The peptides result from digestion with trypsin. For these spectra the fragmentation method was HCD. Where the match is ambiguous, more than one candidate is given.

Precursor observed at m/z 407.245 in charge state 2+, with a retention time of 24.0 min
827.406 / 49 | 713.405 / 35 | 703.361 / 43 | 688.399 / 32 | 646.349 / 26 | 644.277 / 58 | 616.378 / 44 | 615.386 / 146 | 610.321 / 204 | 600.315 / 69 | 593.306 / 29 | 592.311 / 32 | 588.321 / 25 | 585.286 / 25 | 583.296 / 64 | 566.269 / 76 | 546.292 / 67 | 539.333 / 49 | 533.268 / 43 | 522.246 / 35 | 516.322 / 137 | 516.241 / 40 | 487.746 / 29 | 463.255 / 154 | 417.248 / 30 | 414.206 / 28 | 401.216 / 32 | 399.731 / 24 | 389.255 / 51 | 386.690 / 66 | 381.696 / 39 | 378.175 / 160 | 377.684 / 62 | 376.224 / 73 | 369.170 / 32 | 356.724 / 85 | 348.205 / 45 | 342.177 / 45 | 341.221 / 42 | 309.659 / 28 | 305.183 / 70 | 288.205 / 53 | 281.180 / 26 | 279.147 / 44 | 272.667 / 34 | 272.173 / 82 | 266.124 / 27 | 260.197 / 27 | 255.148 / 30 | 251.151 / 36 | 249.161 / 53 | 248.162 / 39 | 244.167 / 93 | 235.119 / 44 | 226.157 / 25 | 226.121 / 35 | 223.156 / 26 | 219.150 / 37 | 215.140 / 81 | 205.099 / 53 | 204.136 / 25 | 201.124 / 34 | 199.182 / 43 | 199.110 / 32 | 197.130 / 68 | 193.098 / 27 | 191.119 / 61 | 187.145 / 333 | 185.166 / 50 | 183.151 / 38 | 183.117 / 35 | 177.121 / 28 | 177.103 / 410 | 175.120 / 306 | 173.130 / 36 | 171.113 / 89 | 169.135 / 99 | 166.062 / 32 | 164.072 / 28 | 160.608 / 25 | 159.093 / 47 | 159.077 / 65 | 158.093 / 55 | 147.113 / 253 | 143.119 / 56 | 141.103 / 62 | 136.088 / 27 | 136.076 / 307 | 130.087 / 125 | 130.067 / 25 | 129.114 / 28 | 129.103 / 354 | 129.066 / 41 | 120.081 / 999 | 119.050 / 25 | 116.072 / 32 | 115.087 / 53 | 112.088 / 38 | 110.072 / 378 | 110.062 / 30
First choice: TPVELVR 0.85
PTMs: none
Molecular formula: C36H64N10O11
Calculated mass: 812.4756 Da
Cleavages seen: 4 of 6
Fragment ions: y1 = 175.120, y4 = 516.322, y5 = 615.386, y6^2 = 356.724, b2 = 199.110, y1-17 = 158.093, y6-17^2 = 348.205, a2 = 171.113, imm(R-17) = 112.088, imm(R) = 129.114